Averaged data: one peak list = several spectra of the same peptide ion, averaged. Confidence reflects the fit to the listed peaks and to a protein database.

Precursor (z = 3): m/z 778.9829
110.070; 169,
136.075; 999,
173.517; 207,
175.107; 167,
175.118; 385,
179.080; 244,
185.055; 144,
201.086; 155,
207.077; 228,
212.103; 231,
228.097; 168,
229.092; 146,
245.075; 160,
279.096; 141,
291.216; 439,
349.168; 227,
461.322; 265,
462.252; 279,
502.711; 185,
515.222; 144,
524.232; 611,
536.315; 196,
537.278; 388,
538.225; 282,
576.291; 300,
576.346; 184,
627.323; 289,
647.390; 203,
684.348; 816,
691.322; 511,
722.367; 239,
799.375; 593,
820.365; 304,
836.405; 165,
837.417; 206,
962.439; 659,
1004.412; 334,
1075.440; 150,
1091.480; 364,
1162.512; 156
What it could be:
* [iTRAQ4plex]-GM[Oxidation]INDEDS[Phospho]AAEYDFSFQR - 0.99
Chemical formula: C93[13C]3H140N24[15N]O39PS; Matched intensity: 59%; Residues whose order the peaks leave open: G1-M2, D7-A9, S15-Q17
What each peak is:
110.070; 169 ?,
136.075; 999 imm(Y),
173.517; 207 ?,
175.107; 167 ?,
175.118; 385 y1,
179.080; 244 ?,
185.055; 144 ?,
201.086; 155 internal-AE,
207.077; 228 ?,
212.103; 231 ?,
228.097; 168 ?,
229.092; 146 ?,
245.075; 160 internal-DE,
279.096; 141 internal-YD,
291.216; 439 ?,
349.168; 227 b2,
461.322; 265 ?,
462.252; 279 b3,
502.711; 185 ?,
515.222; 144 ?,
524.232; 611 ?,
536.315; 196 ?,
537.278; 388 y4,
538.225; 282 ?,
576.291; 300 b4,
576.346; 184 ?,
627.323; 289 b5-CH4SO,
647.390; 203 ?,
684.348; 816 y5,
691.322; 511 b5,
722.367; 239 ?,
799.375; 593 y6,
820.365; 304 b6,
836.405; 165 ?,
837.417; 206 ?,
962.439; 659 y7,
1004.412; 334 b8-H3PO4,
1075.440; 150 ?,
1091.480; 364 y8,
1162.512; 156 y9

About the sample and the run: The sample analysed here came from Plasmodium falciparum. Dissociation method: HCD.